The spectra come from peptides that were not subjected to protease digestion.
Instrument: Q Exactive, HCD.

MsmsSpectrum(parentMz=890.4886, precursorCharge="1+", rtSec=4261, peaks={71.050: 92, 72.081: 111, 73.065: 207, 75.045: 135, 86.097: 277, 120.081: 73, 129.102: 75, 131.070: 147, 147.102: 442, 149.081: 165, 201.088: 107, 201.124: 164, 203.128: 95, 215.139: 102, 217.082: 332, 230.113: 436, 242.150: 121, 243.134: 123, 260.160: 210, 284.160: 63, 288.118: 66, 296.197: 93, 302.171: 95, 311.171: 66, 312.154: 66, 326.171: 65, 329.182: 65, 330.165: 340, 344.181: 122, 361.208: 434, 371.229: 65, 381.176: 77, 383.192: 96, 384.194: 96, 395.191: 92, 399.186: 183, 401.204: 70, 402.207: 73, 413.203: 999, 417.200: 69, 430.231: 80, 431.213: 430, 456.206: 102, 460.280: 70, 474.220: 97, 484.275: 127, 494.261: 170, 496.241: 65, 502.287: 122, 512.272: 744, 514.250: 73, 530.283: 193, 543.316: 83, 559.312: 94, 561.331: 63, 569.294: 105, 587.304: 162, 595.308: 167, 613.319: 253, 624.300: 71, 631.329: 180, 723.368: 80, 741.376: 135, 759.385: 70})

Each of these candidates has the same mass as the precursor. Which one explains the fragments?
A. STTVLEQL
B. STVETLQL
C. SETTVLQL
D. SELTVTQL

Final answer: D, SELTVTQL.

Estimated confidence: good, 90%
Identified fragments: {"immonium V": 72.081, "immonium L/I": 86.097, "int(TV)": 201.124, "int(LT)": 215.139, "b2": 217.082, "int(TQ)": 230.113, "y2-H2O": 242.150, "int(EL)": 243.134, "y2": 260.160, "a3": 302.171, "int(VTQ-H2O)": 311.171, "int(ELT-H2O)": 326.171, "int(VTQ)": 329.182, "b3": 330.165, "int(ELT)": 344.181, "y3": 361.208, "b4-H2O": 413.203, "int(TVTQ)": 430.231, "b4": 431.213, "y4": 460.280, "a5": 502.287, "b5-H2O": 512.272, "b5": 530.283, "y5-H2O": 543.316, "b6-H2O": 613.319, "b6": 631.329, "b7-H2O": 741.376, "b7": 759.385}